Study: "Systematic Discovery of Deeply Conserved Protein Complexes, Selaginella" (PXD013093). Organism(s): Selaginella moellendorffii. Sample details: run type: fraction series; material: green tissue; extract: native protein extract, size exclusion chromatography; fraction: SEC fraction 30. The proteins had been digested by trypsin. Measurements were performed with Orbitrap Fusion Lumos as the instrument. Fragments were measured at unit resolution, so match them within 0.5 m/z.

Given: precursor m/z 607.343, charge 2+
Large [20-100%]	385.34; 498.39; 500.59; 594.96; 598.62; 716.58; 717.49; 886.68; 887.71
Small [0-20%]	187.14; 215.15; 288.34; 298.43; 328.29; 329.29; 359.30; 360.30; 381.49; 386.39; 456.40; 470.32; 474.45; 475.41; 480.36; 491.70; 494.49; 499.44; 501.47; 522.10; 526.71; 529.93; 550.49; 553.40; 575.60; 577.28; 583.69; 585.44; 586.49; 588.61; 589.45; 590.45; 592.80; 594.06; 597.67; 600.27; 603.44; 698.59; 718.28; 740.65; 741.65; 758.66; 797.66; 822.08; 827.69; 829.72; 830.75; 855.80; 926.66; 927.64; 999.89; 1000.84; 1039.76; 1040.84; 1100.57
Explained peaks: 288.34 y2, 359.30 y3, 474.45 y4, 603.44 y5, 716.58 y6, 829.72 y7, 886.68 y8, 999.89 y9, 500.59 y9++, 215.15 b2, 328.29 b3, 385.34 b4, 498.39 b5, 740.65 b7, 855.80 b8, 926.66 b9, 1039.76 b10, 456.40 y4-H2O, 585.44 y5-H2O, 698.59 y6-H2O, 480.36 b5-H2O, 187.14 a2, 827.69 a8, 598.62 p-H2O++, 360.30 y3 iso1, 386.39 b4 iso1, 475.41 y4 iso1, 499.44 b5 iso1, 717.49 y6 iso1, 741.65 b7 iso1, 830.75 y7 iso1, 887.71 y8 iso1, 927.64 b9 iso1, 1000.84 y9 iso1, 1040.84 b10 iso1
Call: DVIGILEDAIR 0.99
Modified residues: none; Chemical formula: C53H92N14O18; Theoretical neutral mass: 1212.6714 Da; Share of listed intensity explained: 79%; Precursor neutral mass: 1212.671 Da; Order not fixed by the main ion series: D1-V2